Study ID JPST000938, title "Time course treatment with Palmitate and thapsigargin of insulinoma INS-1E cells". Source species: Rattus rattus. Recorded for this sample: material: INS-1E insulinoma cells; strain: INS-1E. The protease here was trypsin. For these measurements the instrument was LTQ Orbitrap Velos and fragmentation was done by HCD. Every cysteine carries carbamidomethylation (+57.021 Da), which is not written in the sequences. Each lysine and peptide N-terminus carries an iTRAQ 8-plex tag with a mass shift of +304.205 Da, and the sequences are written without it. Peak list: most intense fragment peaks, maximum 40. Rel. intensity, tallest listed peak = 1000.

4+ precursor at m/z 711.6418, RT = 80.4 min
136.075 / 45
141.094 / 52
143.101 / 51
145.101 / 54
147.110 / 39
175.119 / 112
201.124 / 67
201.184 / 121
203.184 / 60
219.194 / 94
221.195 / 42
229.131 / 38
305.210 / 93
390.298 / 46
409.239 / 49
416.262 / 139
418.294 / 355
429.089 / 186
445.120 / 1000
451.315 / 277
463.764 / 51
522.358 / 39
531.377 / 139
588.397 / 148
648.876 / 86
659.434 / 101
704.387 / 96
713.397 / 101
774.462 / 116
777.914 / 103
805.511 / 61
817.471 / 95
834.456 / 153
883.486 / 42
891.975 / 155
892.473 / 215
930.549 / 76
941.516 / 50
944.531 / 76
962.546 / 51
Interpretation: ILGADTSVDLEETGRVLSIGD(-h2o)GIAR (40%); alternatively ILGADTSVDLEETGRVLS(-h2o)IGDGIAR (35%); alternatively ILGADTSVDLEET(-h2o)GRVLSIGDGIAR (10%)
The doubt is over which residue is modified.
Neutral mass: 2842.538 Da
Annotated peaks (top candidate):
- y1, 175.119
- int. LS, 201.124
- y2-NH3, 229.131
- whole tag, 305.210
- a1, 390.298
- y4, 416.262
- b1, 418.294
- b2, 531.377
- b3, 588.397
- y13(2+), 648.876
- b4, 659.434
- y14-H2O(2+), 704.387
- y14(2+), 713.397
- b5, 774.462
- y15(2+), 777.914
- y16(2+), 834.456
- y9, 883.486
- y17(2+), 891.975
- y17(2+) iso1, 892.473
- y18(2+), 941.516
- b7-H2O, 944.531
- b7, 962.546